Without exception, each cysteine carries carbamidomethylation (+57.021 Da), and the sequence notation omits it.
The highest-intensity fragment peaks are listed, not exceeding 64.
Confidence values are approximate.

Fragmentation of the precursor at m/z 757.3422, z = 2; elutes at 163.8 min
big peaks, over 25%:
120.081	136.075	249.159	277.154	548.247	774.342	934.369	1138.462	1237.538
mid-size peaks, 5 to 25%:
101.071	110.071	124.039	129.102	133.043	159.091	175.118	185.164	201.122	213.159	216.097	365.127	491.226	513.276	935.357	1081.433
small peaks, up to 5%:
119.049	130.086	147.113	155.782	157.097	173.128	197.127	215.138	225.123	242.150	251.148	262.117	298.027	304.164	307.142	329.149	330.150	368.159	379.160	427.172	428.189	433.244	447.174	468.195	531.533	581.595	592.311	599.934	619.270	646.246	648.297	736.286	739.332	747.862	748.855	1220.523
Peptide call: YLVGFCPEGPSCK [near certain, 99%]
Molecular formula: C67H100N16O20S2; Theoretical neutral mass: 1512.6741 Da; Precursor mass error: -2.8 ppm; Intensity explained: 82%; Protein: Cleavage and polyadenylation specificity factor subunit 4 (CPSF4, O95639); Protein's organism: Homo sapiens; Observed mass: 1512.670 Da; Order not shown by the fragments: Y1-L2, P7-E8, P10-S11
Peak identities: F immonium at 120.081, y1-18 at 129.102, y1-17 at 130.086, C(cam) immonium at 133.043, Y immonium at 136.075, y1 at 147.113, int. VG at 157.097, int. LV-28 at 185.164, int. LV at 213.159, a2 at 249.159, b2 at 277.154, int. VGF at 304.164, y2 at 307.142, int. GFC at 365.127, y7-17^2+ at 379.160, b4 at 433.244, y4 at 491.226, y5 at 548.247, y11^2+ at 619.270, y7 at 774.342, y8 at 934.369, y9 at 1081.433, y10 at 1138.462, y11 at 1237.538

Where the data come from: Sample: Homo sapiens. Recorded for this sample: fraction: 01. Fragmentation technique: HCD.